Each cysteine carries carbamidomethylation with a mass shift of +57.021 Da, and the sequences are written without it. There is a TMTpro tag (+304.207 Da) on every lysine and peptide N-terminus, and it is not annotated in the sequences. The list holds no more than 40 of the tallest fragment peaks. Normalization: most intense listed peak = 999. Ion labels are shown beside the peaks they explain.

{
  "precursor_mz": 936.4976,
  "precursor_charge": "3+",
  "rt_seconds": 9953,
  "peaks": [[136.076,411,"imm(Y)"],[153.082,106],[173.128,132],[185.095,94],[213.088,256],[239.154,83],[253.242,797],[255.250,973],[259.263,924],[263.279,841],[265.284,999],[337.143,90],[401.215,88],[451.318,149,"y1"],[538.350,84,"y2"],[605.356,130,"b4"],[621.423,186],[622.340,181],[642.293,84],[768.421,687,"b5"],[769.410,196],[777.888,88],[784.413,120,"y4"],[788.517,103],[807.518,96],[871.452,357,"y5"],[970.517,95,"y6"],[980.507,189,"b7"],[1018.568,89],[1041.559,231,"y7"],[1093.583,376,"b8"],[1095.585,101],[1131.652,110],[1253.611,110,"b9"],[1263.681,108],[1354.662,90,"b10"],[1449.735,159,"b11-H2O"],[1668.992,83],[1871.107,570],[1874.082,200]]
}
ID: GGSVYPDICTISLVAVSDMSK
Estimated probability: 99%
Chemical formula: C110[13C]14H205N25[15N]4O39S2; Calculated mass: 2806.4742 Da; Precursor error: -1.1 ppm; Intensity explained: 30%; Bonds covered: 12 of 20; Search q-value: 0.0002; Observed mass: 2806.471 Da

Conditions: The sample was sourced from Cricetulus griseus. Experimental condition: run type: fraction series; strain: CHO-K1 GS; material: cells; extract: tryptic peptides, high pH reversed-phase fraction; fraction: fraction 3. Proteolysis: trypsin. The data come from timsTOF Pro.